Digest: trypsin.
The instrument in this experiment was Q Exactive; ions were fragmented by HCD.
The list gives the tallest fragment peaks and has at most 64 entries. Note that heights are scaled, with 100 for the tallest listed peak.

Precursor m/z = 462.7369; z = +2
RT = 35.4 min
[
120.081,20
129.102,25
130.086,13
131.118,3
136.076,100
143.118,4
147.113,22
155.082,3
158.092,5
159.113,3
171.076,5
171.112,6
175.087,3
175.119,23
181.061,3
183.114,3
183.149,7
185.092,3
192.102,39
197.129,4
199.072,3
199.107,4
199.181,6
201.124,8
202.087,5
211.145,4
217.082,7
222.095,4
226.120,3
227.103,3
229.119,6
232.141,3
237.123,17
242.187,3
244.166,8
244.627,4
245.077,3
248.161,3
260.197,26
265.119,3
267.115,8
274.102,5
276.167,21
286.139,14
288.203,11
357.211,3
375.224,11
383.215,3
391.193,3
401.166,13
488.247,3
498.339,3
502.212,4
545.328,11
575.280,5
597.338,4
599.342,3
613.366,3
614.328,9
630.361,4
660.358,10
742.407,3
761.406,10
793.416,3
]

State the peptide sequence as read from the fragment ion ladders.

Precursor m/z = 462.7369, charge = 2+, neutral mass = 923.459 Da.

From the C-terminus, the y series, with water plus one proton (19.018) as its origin:
y1 147.113: +128.095 = K
y2 260.197: +113.084 = L/I
y3 375.224: +115.027 = D
y5 545.328: +170.104 = a mass that would fit A + V, or G + L/I
y6 660.358: +115.030 = D
y7 761.406: +101.048 = T
Interval from the last y ion to the full peptide (MH+): 163.06 = Y

Together the steps give YTD(170.104 Da)DLK, with each open stretch written as its mass. L = Leu or Ile.

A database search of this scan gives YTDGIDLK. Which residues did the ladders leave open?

The gap of 170.104 is GI, calculated 170.106.
Its calculated mass is 923.460 Da, and the precursor gives 923.459.

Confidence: 99%
Assigned peaks: 129.102 y1-18; 130.086 y1-17; 136.076 Y immonium; 147.113 y1; 237.123 a2; 242.187 y2-18; 260.197 y2; 265.119 b2; 274.102 internal-TDG; 286.139 internal-DGI; 357.211 y3-18; 375.224 y3; 401.166 internal-DGID; 545.328 y5; 660.358 y6; 761.406 y7
Further peaks fit a co-eluting peptide: LIDKEVISPDTR/3 at m/z 462.59, with 175.119 y1; 276.167 y2; 391.193 y3; 488.247 y4; 575.280 y5; 599.342 b5